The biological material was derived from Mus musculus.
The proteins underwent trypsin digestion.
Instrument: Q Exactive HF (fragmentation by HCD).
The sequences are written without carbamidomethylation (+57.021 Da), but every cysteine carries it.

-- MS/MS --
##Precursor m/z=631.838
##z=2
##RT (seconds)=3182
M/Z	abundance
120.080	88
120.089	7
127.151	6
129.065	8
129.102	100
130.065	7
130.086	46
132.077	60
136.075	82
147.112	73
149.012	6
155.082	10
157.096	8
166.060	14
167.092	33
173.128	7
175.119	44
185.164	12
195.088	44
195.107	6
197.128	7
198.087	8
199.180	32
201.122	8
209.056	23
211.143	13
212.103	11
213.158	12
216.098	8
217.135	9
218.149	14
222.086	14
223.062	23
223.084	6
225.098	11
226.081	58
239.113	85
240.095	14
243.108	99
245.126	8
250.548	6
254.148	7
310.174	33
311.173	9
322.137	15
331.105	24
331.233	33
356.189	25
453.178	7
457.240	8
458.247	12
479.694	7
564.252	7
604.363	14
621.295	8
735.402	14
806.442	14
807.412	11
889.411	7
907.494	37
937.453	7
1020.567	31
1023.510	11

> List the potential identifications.
NQLTAMSSVLAK - firm

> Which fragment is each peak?
  129.102 y1-H2O
  130.086 y1-NH3
  147.112 y1
  201.122 y2-NH3
  218.149 y2
  225.098 b2-H2O
  226.081 b2-NH3
  243.108 b2
  331.233 y3
  356.189 b3
  457.240 b4
  604.363 y6
  735.402 y7
  806.442 y8
  907.494 y9
  1020.567 y10

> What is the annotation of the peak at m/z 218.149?
Peak at m/z 218.149, assigned y2: the last 2 residues (AK), charge 1+.

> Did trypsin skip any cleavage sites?
Zero missed sites.

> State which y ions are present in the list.
y1, y2, y3, y6, y7, y8, y9 and y10.